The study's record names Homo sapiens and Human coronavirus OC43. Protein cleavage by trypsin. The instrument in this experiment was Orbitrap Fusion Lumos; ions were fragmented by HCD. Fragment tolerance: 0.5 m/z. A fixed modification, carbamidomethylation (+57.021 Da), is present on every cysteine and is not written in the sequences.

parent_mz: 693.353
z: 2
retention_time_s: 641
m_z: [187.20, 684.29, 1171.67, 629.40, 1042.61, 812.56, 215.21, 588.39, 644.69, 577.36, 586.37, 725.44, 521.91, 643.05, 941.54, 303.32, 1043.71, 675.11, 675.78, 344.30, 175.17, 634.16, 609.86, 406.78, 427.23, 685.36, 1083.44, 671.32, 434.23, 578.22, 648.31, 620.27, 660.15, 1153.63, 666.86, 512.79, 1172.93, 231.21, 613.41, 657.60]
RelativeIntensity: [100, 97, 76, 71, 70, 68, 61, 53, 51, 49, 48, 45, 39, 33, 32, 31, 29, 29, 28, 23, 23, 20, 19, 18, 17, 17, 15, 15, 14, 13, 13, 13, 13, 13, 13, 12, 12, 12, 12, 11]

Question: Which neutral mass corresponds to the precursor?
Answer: In daltons, 1384.691, from (m/z − 1.00728) × 2.

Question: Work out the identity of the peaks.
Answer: 187.20 (a2), 215.21 (b2), 303.32 (y2), 344.30 (b3), 406.78 (y7++), 427.23 (b4-H2O), 521.91 (y9++), 586.37 (y10++), 588.39 (y5), 643.05 (y11++), 684.29 (precursor-H2O++), 725.44 (y6), 812.56 (y7), 941.54 (y8), 1042.61 (y9), 1043.71 (y9 isotope), 1083.44 (b10), 1153.63 (y10-H2O), 1171.67 (y10)

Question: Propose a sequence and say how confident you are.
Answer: TLETESHGLDRK
P(correct): 99%
Competing matches: none

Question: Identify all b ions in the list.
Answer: b2, b3 and b10.